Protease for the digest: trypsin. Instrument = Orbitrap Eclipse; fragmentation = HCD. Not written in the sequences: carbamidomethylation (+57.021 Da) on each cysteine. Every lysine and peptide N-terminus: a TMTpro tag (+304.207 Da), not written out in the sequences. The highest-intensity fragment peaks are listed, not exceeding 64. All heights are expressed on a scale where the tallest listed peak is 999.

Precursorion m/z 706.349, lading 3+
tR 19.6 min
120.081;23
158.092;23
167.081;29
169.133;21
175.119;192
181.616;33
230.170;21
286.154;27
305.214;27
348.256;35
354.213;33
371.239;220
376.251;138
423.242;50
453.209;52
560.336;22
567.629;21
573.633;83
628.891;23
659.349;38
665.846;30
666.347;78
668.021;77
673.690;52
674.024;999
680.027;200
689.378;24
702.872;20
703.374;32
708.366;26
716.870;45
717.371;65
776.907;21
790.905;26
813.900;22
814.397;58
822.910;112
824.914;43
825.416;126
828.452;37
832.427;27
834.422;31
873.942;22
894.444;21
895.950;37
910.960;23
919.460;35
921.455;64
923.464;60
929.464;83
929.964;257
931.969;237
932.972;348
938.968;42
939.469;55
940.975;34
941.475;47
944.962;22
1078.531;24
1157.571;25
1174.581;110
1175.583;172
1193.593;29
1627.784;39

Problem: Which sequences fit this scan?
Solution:
* APSERPGTSSGTFS(ph)PVR: 98%

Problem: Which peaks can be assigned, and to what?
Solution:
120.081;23 imm F
158.092;23 y1-NH3
167.081;29 none
169.133;21 none
175.119;192 y1
181.616;33 none
230.170;21 none
286.154;27 none
305.214;27 cleaved tag
348.256;35 a1
354.213;33 y3-NH3
371.239;220 y3
376.251;138 b1
423.242;50 b5²⁺
453.209;52 none
560.336;22 b3
567.629;21 none
573.633;83 none
628.891;23 none
659.349;38 none
665.846;30 y13-H3PO4²⁺
666.347;78 b11²⁺
668.021;77 none
673.690;52 precursor-H3PO4³⁺
674.024;999 none
680.027;200 none
689.378;24 b4
702.872;20 none
703.374;32 none
708.366;26 none
716.870;45 b12²⁺
717.371;65 b12²⁺ isotope
776.907;21 none
790.905;26 none
813.900;22 none
814.397;58 none
822.910;112 none
824.914;43 b14-H3PO4²⁺
825.416;126 none
828.452;37 b5-NH3
832.427;27 y8-H3PO4
834.422;31 none
873.942;22 none
894.444;21 none
895.950;37 none
910.960;23 none
919.460;35 y9-H3PO4
921.455;64 none
923.464;60 none
929.464;83 none
929.964;257 none
931.969;237 none
932.972;348 none
938.968;42 none
939.469;55 none
940.975;34 none
941.475;47 none
944.962;22 none
1078.531;24 none
1157.571;25 none
1174.581;110 y12-H3PO4
1175.583;172 none
1193.593;29 none
1627.784;39 none

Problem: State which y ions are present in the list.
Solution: y1 and y3.

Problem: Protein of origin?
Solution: PH and SEC7 domain-containing protein 3 (PSD3, Q9NYI0), residues 367 to 383.

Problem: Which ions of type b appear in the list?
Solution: b1, b3, b4, b5, b11 and b12.

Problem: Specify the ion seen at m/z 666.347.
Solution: The ion b11²⁺ accounts for m/z 666.347: the first 11 residues (APSERPGTSSG), charge 2+.